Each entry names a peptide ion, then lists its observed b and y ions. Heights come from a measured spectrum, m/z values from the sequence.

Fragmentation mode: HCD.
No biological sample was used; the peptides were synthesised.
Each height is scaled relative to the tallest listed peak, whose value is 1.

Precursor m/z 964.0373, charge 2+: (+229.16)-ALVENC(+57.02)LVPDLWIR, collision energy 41
587.366	1.000 (y4)
301.207	0.940 (b1)
414.291	0.790 (b2)
175.119	0.500 (y1)
513.360	0.380 (b3)
642.402	0.280 (b4)
916.476	0.280 (b6)
799.446	0.210 (y6)
756.445	0.200 (b5)
1029.560	0.160 (b7)
474.282	0.100 (y3)
288.203	0.090 (y2)
1128.628	0.090 (b8)
1285.672	0.070 (y10)
898.515	0.060 (y7)
1414.715	0.050 (y11)
1011.599	0.040 (y8)
1171.629	0.040 (y9)
1513.783	0.040 (y12)
702.393	0.020 (y5)
1340.708	0.020 (b10)
1626.867	0.020 (y13)

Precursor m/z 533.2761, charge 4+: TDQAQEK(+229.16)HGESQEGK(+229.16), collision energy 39
433.297	1.000 (y2)
562.340	0.470 (y3)
376.276	0.300 (y1)
217.082	0.200 (b2)
612.812	0.140 (b9^2+)
777.430	0.130 (y5)
963.494	0.130 (y7)
677.333	0.080 (b10^2+)
345.140	0.070 (b3)
217.152	0.060 (y2^2+)
595.988	0.050 (y12^3+)
690.398	0.050 (y4)
729.409	0.050 (y9^2+)
906.473	0.050 (y6)
550.780	0.040 (y8^2+)
584.301	0.040 (b8^2+)
1100.553	0.040 (y8)
416.178	0.030 (b4)
572.309	0.030 (y11^3+)
784.879	0.030 (b12^2+)
1030.537	0.030 (b7)
188.642	0.020 (y1^2+)
677.017	0.020 (y14^3+)
793.931	0.020 (y10^2+)
486.609	0.010 (y9^3+)

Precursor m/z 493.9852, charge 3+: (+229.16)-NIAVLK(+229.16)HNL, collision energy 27
549.376	1.000 (b6^2+)
383.204	0.281 (y3)
617.905	0.281 (b7^2+)
246.145	0.146 (y2)
528.334	0.146 (b3)
627.403	0.134 (b4)
427.276	0.122 (y5^2+)
457.297	0.085 (b2)
370.734	0.073 (y4^2+)
740.462	0.073 (y4)
476.811	0.037 (y6^2+)
344.213	0.024 (b1)
853.546	0.024 (y5)
132.102	0.012 (y1)